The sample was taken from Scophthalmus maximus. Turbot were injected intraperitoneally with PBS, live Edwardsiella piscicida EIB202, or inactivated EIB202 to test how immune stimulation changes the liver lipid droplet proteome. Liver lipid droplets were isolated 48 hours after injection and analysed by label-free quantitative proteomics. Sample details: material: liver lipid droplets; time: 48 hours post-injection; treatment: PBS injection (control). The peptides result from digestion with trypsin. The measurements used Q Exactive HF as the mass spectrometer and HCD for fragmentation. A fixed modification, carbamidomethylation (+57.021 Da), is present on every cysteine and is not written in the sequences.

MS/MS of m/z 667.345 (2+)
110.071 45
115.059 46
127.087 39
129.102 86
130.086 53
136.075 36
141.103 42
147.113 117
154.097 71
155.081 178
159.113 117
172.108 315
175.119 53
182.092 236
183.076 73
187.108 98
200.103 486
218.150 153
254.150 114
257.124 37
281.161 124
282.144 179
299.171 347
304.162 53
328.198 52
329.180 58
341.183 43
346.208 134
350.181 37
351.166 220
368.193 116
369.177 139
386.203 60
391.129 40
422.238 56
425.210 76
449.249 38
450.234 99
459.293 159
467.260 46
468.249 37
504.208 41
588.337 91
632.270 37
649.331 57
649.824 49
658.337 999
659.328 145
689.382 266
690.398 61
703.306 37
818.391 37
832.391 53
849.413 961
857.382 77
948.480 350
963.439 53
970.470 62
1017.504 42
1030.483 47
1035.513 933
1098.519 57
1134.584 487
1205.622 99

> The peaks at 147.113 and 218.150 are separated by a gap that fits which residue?
A gap of 71.037 fits alanine (A), residue mass 71.037.

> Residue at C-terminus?
Lysine (K)

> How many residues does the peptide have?
A total of 12 residues.

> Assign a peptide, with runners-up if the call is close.
QAVSVCTELQAK [firm]

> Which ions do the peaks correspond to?
precursor-H2O++ = 658.337 | y7 = 849.413 | y9 = 1035.513 | y10 = 1134.584 | b2 = 200.103 | y8 = 948.480 | b3 = 299.171 | a2 = 172.108 | y6 = 689.382 | b2-H2O = 182.092 | b3-NH3 = 282.144 | y4 = 459.293 | y2 = 218.150 | b4-NH3 = 369.177 | y3 = 346.208 | b3-H2O = 281.161 | internal VS-CO = 159.113 | y1 = 147.113 | b4-H2O = 368.193 | y11 = 1205.622 | internal VS = 187.108 | y5 = 588.337 | y1-H2O = 129.102 | b8-H2O = 857.382 | y7++ = 425.210 | b2-NH3 = 183.076 | b9-H2O = 970.470 | b4 = 386.203 | y3-NH3 = 329.180 | b10-H2O = 1098.519 | y7-NH3 = 832.391 | y1-NH3 = 130.086 | y3-H2O = 328.198 | b5-H2O = 467.260 | y9-H2O = 1017.504 | internal CTEL = 504.208 | internal CTE = 391.129 | b5-NH3 = 468.249

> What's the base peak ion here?
m/z 658.337 is identified as precursor-H2O++, representing the whole peptide after loss of water.

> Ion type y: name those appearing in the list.
y1, y2, y3, y4, y5, y6, y7, y8, y9, y10 and y11.